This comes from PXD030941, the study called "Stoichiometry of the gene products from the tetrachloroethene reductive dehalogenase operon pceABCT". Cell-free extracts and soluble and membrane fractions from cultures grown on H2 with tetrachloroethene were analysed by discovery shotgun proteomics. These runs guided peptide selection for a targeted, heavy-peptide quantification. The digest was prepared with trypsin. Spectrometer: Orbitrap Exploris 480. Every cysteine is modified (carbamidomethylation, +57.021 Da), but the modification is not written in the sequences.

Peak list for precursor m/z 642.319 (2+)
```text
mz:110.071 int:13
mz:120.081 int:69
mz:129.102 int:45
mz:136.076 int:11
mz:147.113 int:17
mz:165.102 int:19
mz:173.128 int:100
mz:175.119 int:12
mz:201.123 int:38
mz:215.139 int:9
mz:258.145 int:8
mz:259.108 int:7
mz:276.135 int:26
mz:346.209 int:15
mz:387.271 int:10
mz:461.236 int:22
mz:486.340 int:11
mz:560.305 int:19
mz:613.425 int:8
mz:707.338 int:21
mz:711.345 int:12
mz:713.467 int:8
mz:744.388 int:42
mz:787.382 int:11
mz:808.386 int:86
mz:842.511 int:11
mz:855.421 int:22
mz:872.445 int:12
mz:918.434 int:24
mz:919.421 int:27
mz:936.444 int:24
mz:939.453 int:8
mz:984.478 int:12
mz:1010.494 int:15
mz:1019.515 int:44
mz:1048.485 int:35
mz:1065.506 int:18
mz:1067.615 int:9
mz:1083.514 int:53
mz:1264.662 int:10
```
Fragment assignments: y1+ at 147.113 | y3+ at 346.209 | y4+ at 461.236 | y5+ at 560.305 | y6+ at 707.338 | y7+ at 808.386 | y8+ at 936.444 | y9+ at 1083.514 | b2+ at 201.123 | y1-H2O+ at 129.102 | y2-NH3+ at 258.145 | y7-CH4SO+ at 744.388 | y8-CH4SO+ at 872.445 | y8-H2O+ at 918.434 | y8-NH3+ at 919.421 | y9-CH4SO+ at 1019.515 | y9-H2O+ at 1065.506 | a2+ at 173.128 | int. FQ at 276.135 | immonium F at 120.081
Interpretation: SIFQTM(+15.99)VDAQK
Confidence: confident, 99%
PTMs: oxidation on M6
Formula: C55H90N14O19S
Calculated monoisotopic mass: 1282.6227 Da
Matched intensity: 74%
Backbone bonds with an ion: 8 of 10
Precursor neutral mass: 1282.623 Da
Residues the ladder does not order: S1-I2, A9-Q10